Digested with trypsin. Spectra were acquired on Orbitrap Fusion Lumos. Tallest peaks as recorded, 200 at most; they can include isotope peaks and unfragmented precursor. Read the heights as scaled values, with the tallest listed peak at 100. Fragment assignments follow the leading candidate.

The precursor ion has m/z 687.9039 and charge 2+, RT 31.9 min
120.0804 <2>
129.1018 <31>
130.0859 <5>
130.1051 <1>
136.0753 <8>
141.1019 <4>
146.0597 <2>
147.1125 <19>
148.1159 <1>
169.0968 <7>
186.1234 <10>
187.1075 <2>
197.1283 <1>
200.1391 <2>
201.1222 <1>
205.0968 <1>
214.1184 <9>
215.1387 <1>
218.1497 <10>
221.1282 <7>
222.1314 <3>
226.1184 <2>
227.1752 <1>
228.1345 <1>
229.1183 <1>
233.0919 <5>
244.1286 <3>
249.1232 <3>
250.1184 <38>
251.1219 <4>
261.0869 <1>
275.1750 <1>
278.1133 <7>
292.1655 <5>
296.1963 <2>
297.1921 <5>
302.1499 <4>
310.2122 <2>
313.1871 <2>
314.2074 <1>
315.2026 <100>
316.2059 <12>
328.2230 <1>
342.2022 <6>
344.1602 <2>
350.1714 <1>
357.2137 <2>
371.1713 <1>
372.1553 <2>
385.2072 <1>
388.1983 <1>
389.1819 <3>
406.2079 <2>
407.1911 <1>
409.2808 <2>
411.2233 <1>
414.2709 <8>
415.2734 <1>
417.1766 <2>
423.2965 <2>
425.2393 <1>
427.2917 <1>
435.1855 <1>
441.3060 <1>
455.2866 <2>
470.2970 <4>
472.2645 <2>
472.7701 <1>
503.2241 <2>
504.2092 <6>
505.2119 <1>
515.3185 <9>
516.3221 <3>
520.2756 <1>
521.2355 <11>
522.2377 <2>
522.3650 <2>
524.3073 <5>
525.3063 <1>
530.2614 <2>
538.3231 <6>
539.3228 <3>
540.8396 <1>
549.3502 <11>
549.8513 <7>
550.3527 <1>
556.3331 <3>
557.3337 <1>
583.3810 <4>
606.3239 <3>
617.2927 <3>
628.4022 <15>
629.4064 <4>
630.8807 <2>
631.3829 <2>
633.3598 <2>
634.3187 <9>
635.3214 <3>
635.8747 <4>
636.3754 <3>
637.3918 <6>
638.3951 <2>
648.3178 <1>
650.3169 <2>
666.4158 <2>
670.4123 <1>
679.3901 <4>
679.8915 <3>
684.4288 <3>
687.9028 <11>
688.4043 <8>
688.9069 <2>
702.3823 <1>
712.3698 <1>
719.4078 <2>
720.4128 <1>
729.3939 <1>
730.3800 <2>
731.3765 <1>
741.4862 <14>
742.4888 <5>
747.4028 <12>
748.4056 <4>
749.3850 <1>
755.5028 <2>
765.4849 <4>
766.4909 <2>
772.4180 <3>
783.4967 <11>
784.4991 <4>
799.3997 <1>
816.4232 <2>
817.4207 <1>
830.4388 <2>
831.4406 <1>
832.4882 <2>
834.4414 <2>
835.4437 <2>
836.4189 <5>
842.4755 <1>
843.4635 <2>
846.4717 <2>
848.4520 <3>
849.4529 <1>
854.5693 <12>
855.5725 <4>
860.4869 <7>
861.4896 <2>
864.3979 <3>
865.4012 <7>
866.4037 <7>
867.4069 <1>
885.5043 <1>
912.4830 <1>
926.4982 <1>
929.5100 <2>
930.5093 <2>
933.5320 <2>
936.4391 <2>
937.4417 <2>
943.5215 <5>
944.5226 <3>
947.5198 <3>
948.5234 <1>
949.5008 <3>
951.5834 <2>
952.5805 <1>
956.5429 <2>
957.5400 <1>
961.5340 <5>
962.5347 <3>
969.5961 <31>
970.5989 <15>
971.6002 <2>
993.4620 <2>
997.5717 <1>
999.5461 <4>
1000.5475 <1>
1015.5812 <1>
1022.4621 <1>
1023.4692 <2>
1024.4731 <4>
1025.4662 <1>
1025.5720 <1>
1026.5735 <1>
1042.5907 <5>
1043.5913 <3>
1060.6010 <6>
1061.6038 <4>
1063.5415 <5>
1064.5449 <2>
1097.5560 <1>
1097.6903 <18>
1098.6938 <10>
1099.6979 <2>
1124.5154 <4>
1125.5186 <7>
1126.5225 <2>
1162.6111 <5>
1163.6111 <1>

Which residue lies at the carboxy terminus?
Lysine, i.e. K.

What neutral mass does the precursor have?
1373.793 Da, obtained as 2 × (m/z − 1.00728).

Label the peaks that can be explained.
y1 +K (147.11); y2 +A (218.15); y3 +P (315.20); y4 +V (414.27); y5 +T (515.32); y6 +I (628.40); y7 +I (741.49); y8 +L (854.57); y9 +D (969.60); y10 +K (1097.69); y10^2 (549.35); y11^2 +Y (630.88); b2 +NY (278.11); b3 +K (406.21); b4 +D (521.24); b5 +L (634.32); b6 +I (747.40); b7 +I (860.49); b8 +T (961.53); b9 +V (1060.60); y1-18 (129.10); y1-17 (130.09); y2-18 (200.14); y2-17 (201.12); y3-18 (297.19); y9-18 (951.58); y10-17^2 (540.84); b2-17 (261.09); b3-18 (388.20); b3-17 (389.18); b4-18 (503.22); b4-17 (504.21); b5-17 (617.29); b6-18 (729.39); b6-17 (730.38); b7-18 (842.48); b7-17 (843.46); b8-18 (943.52); b8-18^2 (472.26); b9-18 (1042.59); a2 (250.12); a5 (606.32); a6 (719.41); a7 (832.49); precursor-17^2 (679.39); precursor^2 (687.90); int(PA-28) (141.10); int(PA) (169.10); int(VP) (197.13); int(IT) (215.14); int(LI) (227.18); int(DL) (229.12); int(KD) (244.13); int(YK) (292.17); int(ITV-18) (296.20); int(IIT-18) (310.21); int(ITV) (314.21); int(IIT) (328.22); int(DLI) (342.20); int(KDL) (357.21); int(YKD) (407.19); int(IITV) (427.29); int(LIIT) (441.31); int(DLII) (455.29); int(KDLI) (470.30); int(YKDL) (520.28); Imm-Y (136.08); y1-18 M+1 (130.11); y1 M+1 (148.12); a2 M+1 (251.12); y3 M+1 (316.21); y4 M+1 (415.27); b8-18^2 M+1 (472.77); b4-17 M+1 (505.21); y5 M+1 (516.32); b4 M+1 (522.24); y10^2 M+1 (549.85); y10^2 M+2 (550.35); y6 M+1 (629.41); y11^2 M+1 (631.38); b5 M+1 (635.32); precursor-17^2 M+1 (679.89); precursor^2 M+1 (688.40); precursor^2 M+2 (688.91); a6 M+1 (720.41); b6-17 M+1 (731.38); y7 M+1 (742.49); b6 M+1 (748.41); y8 M+1 (855.57); b7 M+1 (861.49); b8-18 M+1 (944.52); y9-18 M+1 (952.58); b8 M+1 (962.53); y9 M+1 (970.60); y9 M+2 (971.60); b9-18 M+1 (1043.59); b9 M+1 (1061.60); y10 M+1 (1098.69); y10 M+2 (1099.70)

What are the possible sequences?
- NYKDLIITVPAK, probability 0.99
Further peaks fit a co-eluting peptide: NVVNLSVM(+15.99)ENLK (2+, m/z 688.37): b2 (214.12); b3 (313.19); y5 (650.32); y6 (749.39); y7 (836.42); y8 (949.50); y9 (1063.54); y10 (1162.61)